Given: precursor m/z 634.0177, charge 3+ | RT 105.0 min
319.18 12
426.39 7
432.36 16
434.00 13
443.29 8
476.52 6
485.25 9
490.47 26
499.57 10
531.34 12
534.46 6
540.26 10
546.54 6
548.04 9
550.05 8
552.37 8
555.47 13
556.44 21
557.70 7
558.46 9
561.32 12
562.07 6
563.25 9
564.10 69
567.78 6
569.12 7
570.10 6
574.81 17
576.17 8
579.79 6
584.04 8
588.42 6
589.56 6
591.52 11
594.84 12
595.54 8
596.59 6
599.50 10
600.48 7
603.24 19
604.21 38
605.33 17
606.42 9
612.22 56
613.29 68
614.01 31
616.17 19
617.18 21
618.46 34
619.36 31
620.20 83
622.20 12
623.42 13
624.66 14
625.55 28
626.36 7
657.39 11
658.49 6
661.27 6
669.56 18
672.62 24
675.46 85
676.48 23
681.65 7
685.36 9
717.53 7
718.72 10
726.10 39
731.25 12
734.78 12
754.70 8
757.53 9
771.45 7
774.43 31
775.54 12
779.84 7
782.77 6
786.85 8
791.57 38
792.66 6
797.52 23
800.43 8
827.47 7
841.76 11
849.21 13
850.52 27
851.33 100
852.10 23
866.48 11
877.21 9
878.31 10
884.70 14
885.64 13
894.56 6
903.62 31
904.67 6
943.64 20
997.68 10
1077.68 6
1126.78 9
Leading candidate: [Carbamidomethyl]-KQELLQSLEVGSVLDGK (about even); alternatively KQE[Carbamidomethyl]LLQSLEVGSVLDGK (less likely)
Measured neutral mass: 1899.031 Da
Labelled peaks (best match): y3 = 319.18, y4 = 432.36, b3 = 443.29, b8²⁺ = 499.57, y5 = 531.34, y11²⁺ = 552.37, b4 = 556.44, b9²⁺ = 564.10, b10²⁺ = 613.29, y6 = 618.46, b5 = 669.56, y7 = 675.46, y7+i = 676.48, b13-H2O²⁺ = 726.10, y8-NH3 = 757.53, y8 = 774.43, y8+i = 775.54, b14²⁺ = 791.57, b6 = 797.52, b15²⁺ or y16-H2O²⁺ = 849.21, y9 = 903.62, y9+i = 904.67, b8 = 997.68, b9 = 1126.78

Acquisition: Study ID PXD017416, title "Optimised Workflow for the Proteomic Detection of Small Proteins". organism=Bacillus subtilis subsp. subtilis str. 168. The sample: strain: 168 trp+; material: cells; extract: Lys-C digest; method: LTQ Orbitrap Elite, CID. The fragmentation method was CID. Fragment masses are of low resolution, good to about 0.5 m/z.